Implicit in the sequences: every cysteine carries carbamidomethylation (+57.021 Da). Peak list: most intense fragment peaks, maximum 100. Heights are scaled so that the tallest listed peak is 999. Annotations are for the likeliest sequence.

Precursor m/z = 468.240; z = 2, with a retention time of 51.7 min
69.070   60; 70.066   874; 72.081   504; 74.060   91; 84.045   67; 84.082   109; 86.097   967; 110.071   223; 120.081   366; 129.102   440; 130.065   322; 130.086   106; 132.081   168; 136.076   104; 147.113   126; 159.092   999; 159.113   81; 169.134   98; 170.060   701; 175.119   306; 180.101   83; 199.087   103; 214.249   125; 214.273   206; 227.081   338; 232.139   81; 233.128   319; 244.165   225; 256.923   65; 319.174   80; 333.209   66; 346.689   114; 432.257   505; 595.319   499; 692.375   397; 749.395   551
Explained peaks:
imm P: 70.066
imm L/I: 86.097
imm Y: 136.076
imm W: 159.092
y1: 175.119
y2: 232.139
y3: 319.174
y6 2+: 346.689
y4: 432.257
y5: 595.319
y6: 692.375
y7: 749.395
Suggested sequence: WGPYLSGR (prob. 99%)
Modifications: none
Monoisotopic mass: 934.4661 Da
Share of listed intensity explained: 52%
Backbone bonds with an ion: 7 of 7
Residues whose order the peaks leave open: none

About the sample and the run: Sampled organism(s): Dreissena polymorpha. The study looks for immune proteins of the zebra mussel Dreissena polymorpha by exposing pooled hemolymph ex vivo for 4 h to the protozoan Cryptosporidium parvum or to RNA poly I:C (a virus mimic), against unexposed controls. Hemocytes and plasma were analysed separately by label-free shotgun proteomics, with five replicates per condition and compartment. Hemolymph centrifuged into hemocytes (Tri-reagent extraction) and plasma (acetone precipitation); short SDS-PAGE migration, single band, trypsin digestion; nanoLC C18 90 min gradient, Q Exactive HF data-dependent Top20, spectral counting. The protease used was trypsin. Spectra were acquired on Q Exactive HF.